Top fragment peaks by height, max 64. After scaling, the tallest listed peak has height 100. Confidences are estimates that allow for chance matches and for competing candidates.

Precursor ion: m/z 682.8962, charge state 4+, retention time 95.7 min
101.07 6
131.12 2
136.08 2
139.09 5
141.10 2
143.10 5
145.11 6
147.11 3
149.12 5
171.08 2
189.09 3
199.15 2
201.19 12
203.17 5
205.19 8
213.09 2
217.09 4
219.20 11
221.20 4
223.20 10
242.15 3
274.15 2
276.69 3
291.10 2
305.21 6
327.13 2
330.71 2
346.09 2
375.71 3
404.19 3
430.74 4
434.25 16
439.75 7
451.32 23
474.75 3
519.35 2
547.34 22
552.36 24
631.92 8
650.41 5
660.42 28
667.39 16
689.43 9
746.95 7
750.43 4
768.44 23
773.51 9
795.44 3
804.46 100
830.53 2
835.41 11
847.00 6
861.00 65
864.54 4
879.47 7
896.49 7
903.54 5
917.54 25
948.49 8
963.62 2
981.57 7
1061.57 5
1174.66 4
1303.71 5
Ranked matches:
- [+304.2054]-ELLVGK[+304.2054]DDELLQTNTK[+304.2054] - probable, 90%
Modified residues: an iTRAQ 8-plex tag on the N-terminus, an iTRAQ 8-plex tag on K6 and an iTRAQ 8-plex tag on K16
Elemental formula: C99[13C]21H206N29[15N]3O38
Calculated monoisotopic mass: 2727.5786 Da
Matched intensity: 56%
Annotated peaks:
* 804.46 = b9(2+)
* 861.00 = b10(2+)
* 660.42 = b3
* 917.54 = b11(2+)
* 552.36 = y2
* 451.32 = y1
* 547.34 = b2
* 434.25 = b1
* 439.75 = y5-NH3(2+)
* 981.57 = b12(2+)
* 305.21 = intact tag
* 750.43 = y4-NH3
* 276.69 = y2(2+)
* 375.71 = y4-NH3(2+)
* 795.44 = b9-H2O(2+)
* 519.35 = a2

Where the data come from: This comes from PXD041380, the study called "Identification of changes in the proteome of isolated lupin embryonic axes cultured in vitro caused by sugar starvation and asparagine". The study's record names Lupinus albus and Lupinus mutabilis. The study asks how sugar starvation and asparagine feeding change the proteome of lupin embryonic axes, with a focus on lipid breakdown, peroxisomes and autophagy. Embryonic axes of white lupin and Andean lupin were isolated from imbibed seeds and cultured for 96 h in the dark on Heller medium with or without 60 mM sucrose, each with or without 35 mM asparagine. Proteins were compared by multiplexed iTRAQ labelling in three independent experiments. The protease used was trypsin. The instrument was Q Exactive.